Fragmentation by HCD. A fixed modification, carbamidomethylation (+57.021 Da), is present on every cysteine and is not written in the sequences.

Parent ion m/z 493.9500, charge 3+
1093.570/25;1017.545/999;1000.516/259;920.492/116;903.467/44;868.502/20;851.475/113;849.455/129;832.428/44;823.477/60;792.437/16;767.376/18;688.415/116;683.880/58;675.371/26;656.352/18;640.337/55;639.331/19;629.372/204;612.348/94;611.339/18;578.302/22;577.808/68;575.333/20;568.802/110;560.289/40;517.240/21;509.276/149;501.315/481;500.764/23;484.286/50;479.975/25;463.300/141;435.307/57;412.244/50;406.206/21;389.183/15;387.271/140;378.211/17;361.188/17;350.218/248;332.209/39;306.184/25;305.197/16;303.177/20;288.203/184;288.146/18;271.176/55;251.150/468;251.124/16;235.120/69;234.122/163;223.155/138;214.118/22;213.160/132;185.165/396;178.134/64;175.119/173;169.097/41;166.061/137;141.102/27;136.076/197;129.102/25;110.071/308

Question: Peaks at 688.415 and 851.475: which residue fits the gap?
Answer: The gap amounts to 163.060; the matching residue is tyrosine (Y) at residue mass 163.063.

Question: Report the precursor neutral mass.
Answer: 1478.828 Da; that is (m/z − 1.00728) times 3.

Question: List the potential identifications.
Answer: IVLHPAGYQNVLR - 0.99

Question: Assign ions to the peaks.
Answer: y9 = 1017.55, y4 = 501.32, int. LH = 251.15, a2 = 185.17, imm(H) = 110.07, y9-NH3 = 1000.52, int. VLH = 350.22, y5 = 629.37, imm(Y) = 136.08, y2 = 288.20, y1 = 175.12, y9^2 = 509.28, b4 = 463.30, y3 = 387.27, int. LH-CO = 223.16, b2 = 213.16, y7 = 849.46, y8 = 920.49, b7 = 688.42, b8 = 851.48, y5-NH3 = 612.35, int. HP = 235.12, y10^2 = 577.81, a8 = 823.48, y12^2 = 683.88, a4 = 435.31, y2-NH3 = 271.18, y4-NH3 = 484.29, y7-NH3 = 832.43, y8-NH3 = 903.47, int. PA = 169.10, int. PA-CO = 141.10, y12-NH3^2 = 675.37, b10 = 1093.57, y9-NH3^2 = 500.76, int. NV = 214.12, int. PAGYQ = 517.24, y6 = 792.44, int. PAGY = 389.18